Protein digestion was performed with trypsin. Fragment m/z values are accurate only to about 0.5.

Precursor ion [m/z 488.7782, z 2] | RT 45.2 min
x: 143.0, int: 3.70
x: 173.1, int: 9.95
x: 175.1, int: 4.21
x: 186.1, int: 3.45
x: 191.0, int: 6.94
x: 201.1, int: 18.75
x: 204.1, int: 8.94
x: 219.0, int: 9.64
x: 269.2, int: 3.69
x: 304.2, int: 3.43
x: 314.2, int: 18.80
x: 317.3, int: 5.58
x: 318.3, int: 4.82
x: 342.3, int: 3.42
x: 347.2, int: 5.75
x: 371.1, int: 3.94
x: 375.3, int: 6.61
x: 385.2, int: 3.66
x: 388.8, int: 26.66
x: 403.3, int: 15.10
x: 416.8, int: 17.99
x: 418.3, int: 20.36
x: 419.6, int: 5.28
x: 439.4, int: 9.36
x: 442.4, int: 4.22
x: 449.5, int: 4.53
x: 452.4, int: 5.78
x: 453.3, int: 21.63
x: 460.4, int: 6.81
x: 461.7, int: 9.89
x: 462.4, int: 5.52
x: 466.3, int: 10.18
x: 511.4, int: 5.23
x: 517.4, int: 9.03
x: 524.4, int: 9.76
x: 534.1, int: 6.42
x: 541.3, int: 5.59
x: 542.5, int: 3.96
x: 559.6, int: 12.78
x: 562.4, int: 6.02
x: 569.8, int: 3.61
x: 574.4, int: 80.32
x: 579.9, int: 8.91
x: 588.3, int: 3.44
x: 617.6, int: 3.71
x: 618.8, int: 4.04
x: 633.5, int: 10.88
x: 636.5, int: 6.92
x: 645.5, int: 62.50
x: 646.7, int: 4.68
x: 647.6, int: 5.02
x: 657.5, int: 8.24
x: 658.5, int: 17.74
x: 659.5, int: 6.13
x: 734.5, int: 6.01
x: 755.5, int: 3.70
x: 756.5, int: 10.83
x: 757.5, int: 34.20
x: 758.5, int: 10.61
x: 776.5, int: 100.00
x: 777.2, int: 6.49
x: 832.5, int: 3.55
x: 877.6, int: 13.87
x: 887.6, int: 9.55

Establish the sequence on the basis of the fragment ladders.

For precursor m/z 488.7782 and charge 2+: neutral mass 975.542 Da.

y series | from C-terminus | start H2O + H+ (19.018):
y2 204.1: +185.1 = a gap, perhaps A + N, or G + K/Q
y3 317.3: +113.2 = L/I
y4 418.3: +101.0 = T
y5 517.4: +99.1 = V
y6 574.4: +57.0 = G
y7 645.5: +71.1 = A
y8 776.5: +131.0 = M
y9 877.6: +101.1 = T
Last y ion to whole peptide (MH+): 98.9 = V

Beginning at a proton (1.007), read the b ions from the N-terminus:
b2 201.1: +200.1 = a gap, perhaps A + E, or L/I + S, or T + V
b4 403.3: +202.2 = a gap, perhaps A + M, or D + S, or T + T
b5 460.4: +57.1 = G

The steps fix VTMAGVTL{185.1}, where a mass stands for residues that they leave open. Mass does not tell L from I, so L stands for either.

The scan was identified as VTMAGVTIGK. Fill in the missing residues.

GK accounts for the 185.1 gap (calc. 185.116).
The whole peptide comes to 975.542 Da, against 975.542 measured.

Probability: 99%
Labelled peaks:
a2 173.1
y2-18 186.1
b2 201.1
y2 204.1
a3 304.2
b3-18 314.2
y3 317.3
a4 375.3
b4-18 385.2
y8^2 388.8
b4 403.3
y4 418.3
y9^2 439.4
b5-18 442.4
b5 460.4
y5 517.4
b6-18 541.3
y6 574.4
y7 645.5
b8-18 755.5
y8 776.5
y9 877.6